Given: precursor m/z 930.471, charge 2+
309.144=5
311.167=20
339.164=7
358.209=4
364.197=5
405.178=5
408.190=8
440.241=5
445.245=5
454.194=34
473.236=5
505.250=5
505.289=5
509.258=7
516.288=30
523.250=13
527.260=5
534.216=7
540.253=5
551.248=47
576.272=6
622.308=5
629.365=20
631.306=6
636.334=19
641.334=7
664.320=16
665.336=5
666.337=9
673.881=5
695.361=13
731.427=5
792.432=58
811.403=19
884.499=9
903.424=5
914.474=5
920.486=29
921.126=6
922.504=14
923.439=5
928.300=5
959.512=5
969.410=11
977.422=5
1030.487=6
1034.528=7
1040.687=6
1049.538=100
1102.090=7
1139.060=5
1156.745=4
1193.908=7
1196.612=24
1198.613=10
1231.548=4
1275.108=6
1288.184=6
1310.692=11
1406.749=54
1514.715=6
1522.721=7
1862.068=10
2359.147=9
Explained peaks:
* 516.288 = y4
* 629.365 = y5
* 792.432 = y6
* 920.486 = y7
* 1049.538 = y8
* 1196.612 = y9
* 1406.749 = y11
* 339.164 = b3
* 454.194 = b4
* 551.248 = b5
* 664.320 = b6
* 811.403 = b7
* 1231.548 = b10
* 695.361 = y11-NH3^2
* 534.216 = b5-NH3
* 311.167 = a3
* 523.250 = a5
* 636.334 = a6
* 358.209 = internal-PLF
* 405.178 = internal-FEQ
* 473.236 = internal-DPLF
Matches: {"[Gln->pyro-Glu]-QNLDPLFEQYINNLR": 0.99}
Explained intensity: 66%; Cleavages seen: 9 of 14; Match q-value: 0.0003; From protein: Keratin, type II cytoskeletal 5 (Krt5, Q922U2); Observed mass: 1858.927 Da; Stretches of unproven order: Q1-L3, N12-R15

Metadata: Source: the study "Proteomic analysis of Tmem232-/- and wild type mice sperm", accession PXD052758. Taxon: Mus musculus. Recorded for this sample: material: sperm from caudal epididymis; time: 8 weeks old; multiplexed genotypes: Tmem232 knockout and wild type. Digestion of the proteins employed trypsin. Measured on timsTOF Pro. Fragment peaks have been charge-reduced to 1+ wherever their charge could be determined.